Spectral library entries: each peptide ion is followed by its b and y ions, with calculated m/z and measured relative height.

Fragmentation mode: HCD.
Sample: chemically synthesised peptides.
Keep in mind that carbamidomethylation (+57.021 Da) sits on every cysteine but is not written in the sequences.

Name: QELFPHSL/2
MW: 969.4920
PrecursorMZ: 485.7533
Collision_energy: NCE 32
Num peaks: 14
110.071 450 Imm-H
132.102 150 y1
219.134 180 y2
258.108 130 b2
300.661 80 y5^2
356.193 569 y3
357.203 110 y6^2
371.193 100 b3
376.690 50 b6^2
420.206 90 b7^2
453.246 999 y4
600.314 240 y5
713.398 90 y6
842.441 50 y7

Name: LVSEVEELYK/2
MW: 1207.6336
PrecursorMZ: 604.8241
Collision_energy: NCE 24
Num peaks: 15
147.113 20 y1
213.160 420 b2
300.192 40 b3
310.176 20 y2
423.260 20 y3
429.234 30 b4
498.748 50 y8^2
528.303 10 b5
548.282 20 y9^2
552.303 20 y4
681.345 80 y5
780.414 110 y6
909.456 60 y7
996.488 999 y8
1095.557 50 y9

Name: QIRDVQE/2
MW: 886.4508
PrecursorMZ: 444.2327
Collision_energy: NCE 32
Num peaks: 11
148.060 739 y1
257.143 68 b4^2
276.119 55 y2
306.677 82 b5^2
370.706 68 b6^2
398.251 82 b3
513.278 630 b4
612.346 999 b5
646.315 315 y5
740.405 438 b6
759.400 82 y6

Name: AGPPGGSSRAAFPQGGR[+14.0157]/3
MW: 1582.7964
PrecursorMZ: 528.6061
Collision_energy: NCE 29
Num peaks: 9
226.119 30 b3
264.648 20 y5^2
528.289 80 y5
528.765 40 b12^2
602.813 30 y12^2
631.323 160 y13^2
679.850 999 y14^2
728.376 70 y15^2
756.887 20 y16^2

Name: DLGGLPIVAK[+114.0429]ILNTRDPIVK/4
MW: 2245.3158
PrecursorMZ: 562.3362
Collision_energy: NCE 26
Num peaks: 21
147.113 10 y1
229.118 170 b2
286.140 20 b3
343.161 20 b4
456.245 20 b5
456.318 60 y4
471.772 20 y8^2
494.631 20 y12^3
527.654 30 y13^3
528.314 30 y9^2
584.856 30 y10^2
597.700 999 y15^3
635.395 90 y16^3
654.402 30 y17^3
666.382 20 b7
673.409 539 y18^3
705.925 30 y11^2
741.444 140 y12^2
790.978 180 y13^2
847.520 60 y14^2
896.046 350 y15^2

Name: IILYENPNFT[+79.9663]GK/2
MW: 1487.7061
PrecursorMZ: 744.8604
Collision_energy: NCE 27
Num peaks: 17
147.113 30 y1
204.134 50 y2
227.175 999 b2
340.259 360 b3
385.148 50 y3
503.323 50 b4
532.217 20 y4
575.234 30 y9^2
631.776 150 y10^2
646.260 20 y5
743.312 450 y6
746.408 40 b6
857.355 290 y7
986.398 310 y8
1149.461 579 y9
1262.545 709 y10
1375.629 30 y11

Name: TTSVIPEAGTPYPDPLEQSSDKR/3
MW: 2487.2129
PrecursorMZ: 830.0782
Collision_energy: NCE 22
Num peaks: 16
203.103 31 b2
303.214 21 y2
389.203 146 b4
502.287 187 b5
530.275 10 y9^2
766.373 31 y13^2
799.420 10 b8
816.897 10 y14^2
845.408 52 y15^2
880.926 21 y16^2
945.447 21 y17^2
993.974 999 y18^2
1050.516 83 y19^2
1059.543 21 y9
1100.050 21 y20^2
1143.566 62 y21^2

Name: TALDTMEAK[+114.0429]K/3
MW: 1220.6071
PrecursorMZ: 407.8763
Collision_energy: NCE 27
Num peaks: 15
147.113 270 y1
173.092 719 b2
286.176 90 b3
360.689 30 y5^2
389.251 320 y2
401.203 200 b4
411.213 50 y6^2
460.288 659 y3
502.251 330 b5
525.268 50 y8^2
589.330 999 y4
633.291 50 b6
720.371 330 y5
821.419 320 y6
936.445 330 y7

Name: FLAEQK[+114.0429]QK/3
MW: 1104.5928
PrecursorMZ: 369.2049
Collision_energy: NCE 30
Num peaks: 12
147.113 500 y1
261.160 999 b2
275.171 470 y2
323.188 60 y4^2
332.197 300 b3
387.709 40 y5^2
423.227 80 y6^2
479.769 30 y7^2
517.309 849 y3
645.368 549 y4
774.410 380 y5
845.448 320 y6

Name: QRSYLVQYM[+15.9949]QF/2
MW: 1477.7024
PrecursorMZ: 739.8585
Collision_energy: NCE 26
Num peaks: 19
166.086 70 y1
285.167 60 b2
294.145 360 y2
372.199 30 b3
374.211 20 b6^2
438.240 100 b7^2
441.180 280 y3
519.772 170 b8^2
535.262 110 b4
593.290 170 b9^2
604.244 210 y4
648.346 400 b5
657.319 90 b10^2
732.302 170 y5
747.415 999 b6
831.371 60 y6
875.473 939 b7
1038.537 500 b8
1185.572 450 b9

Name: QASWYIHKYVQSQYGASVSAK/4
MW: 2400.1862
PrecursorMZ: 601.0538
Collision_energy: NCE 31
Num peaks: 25
147.113 120 y1
200.103 60 b2
218.150 90 y2
281.663 10 y6^2
287.135 10 b3
305.182 270 y3
391.706 70 y8^2
404.250 90 y4
491.282 280 y5
497.917 90 b12^3
499.251 10 y10^2
562.320 210 y6
589.293 10 b9^2
619.341 999 y7
638.827 50 b10^2
694.346 130 y13^2
746.373 150 b12^2
749.362 20 b6
758.394 20 y14^2
782.404 659 y8
810.402 20 b13^2
826.923 20 y15^2
886.421 20 b7
910.463 40 y9
997.495 70 y10

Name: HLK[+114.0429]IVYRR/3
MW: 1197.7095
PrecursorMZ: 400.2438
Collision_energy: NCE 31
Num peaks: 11
175.119 430 y1
251.150 150 b2
297.180 20 y4^2
353.722 30 y5^2
474.791 509 y6^2
493.288 50 b3
494.283 60 y3
531.333 999 y7^2
593.352 30 y4
606.372 30 b4
706.436 40 y5